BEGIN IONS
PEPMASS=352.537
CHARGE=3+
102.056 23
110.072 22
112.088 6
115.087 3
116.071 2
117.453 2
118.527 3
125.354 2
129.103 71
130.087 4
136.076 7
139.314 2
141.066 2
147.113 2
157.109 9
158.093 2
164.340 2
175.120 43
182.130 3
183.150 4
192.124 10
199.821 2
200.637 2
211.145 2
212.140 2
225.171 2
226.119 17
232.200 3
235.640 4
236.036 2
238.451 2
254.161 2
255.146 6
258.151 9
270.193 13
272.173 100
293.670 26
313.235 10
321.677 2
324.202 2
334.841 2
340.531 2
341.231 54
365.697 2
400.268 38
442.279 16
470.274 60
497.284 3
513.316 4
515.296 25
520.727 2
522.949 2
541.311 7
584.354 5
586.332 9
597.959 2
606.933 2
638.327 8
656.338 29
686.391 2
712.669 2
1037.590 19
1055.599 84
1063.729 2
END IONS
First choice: RLAEADKPR, almost certain
Modified residues: none | Matched intensity: 75% | Backbone bonds with an ion: 7 of 8 | Protein's organism: Mus musculus | Observed mass: 1054.589 Da | Stretches of unproven order: R1-L2
Identified fragments: {"imm(E)": 102.056, "imm(R-NH3)": 112.088, "y1-H2O+": 157.109, "y1-NH3+": 158.093, "y1+": 175.120, "y3-NH3++": 192.124, "y3++": 200.637, "b4++": 235.640, "y2-H2O+": 254.161, "y2-NH3+": 255.146, "y4++": 258.151, "b2+": 270.193, "y2+": 272.173, "y5++": 293.670, "a3+": 313.235, "b3-NH3+": 324.202, "b3+": 341.231, "y3+": 400.268, "a4+": 442.279, "b4+": 470.274, "y4-H2O+": 497.284, "a5+": 513.316, "y4+": 515.296, "b5+": 541.311, "y5+": 586.332, "b6-H2O+": 638.327, "b6+": 656.338, "prec+": 1055.599}

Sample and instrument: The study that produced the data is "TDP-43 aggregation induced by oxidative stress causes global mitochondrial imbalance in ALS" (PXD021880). Derived from Mus musculus. The sample was digested using trypsin. Recorded on Q Exactive HF. Peaks come from MaxQuant's processed lists, in which most multiply charged fragments are given as 1+.